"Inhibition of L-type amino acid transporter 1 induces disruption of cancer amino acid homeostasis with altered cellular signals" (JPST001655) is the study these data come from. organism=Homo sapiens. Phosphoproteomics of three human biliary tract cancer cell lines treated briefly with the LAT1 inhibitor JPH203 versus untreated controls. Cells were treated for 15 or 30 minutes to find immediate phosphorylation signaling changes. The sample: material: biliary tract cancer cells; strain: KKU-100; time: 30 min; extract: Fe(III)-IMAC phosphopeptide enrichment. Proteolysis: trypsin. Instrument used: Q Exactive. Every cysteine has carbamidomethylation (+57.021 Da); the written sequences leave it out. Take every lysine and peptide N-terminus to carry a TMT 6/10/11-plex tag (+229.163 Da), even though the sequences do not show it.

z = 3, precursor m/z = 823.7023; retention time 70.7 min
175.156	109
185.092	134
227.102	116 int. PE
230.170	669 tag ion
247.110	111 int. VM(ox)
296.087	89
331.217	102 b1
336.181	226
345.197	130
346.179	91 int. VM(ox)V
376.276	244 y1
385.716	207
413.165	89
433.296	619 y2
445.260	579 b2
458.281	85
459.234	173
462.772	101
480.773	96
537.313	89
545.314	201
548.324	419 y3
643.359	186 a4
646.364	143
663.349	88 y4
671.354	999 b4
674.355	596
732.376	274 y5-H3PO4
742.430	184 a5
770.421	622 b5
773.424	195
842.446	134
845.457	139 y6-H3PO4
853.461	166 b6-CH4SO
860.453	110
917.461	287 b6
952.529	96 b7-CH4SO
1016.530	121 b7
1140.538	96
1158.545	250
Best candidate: TNPEVM(ox)VVES(ph)DLS(ph)DDGK (prob. 99%)
Modified residues: oxidation on M6, phosphorylation on S10 and phosphorylation on S13; Calculated mass: 2468.0837 Da; Precursor mass error: +0.6 ppm; Matched intensity: 65%; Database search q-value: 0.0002; Protein's organism: Homo sapiens; Observed mass: 2468.085 Da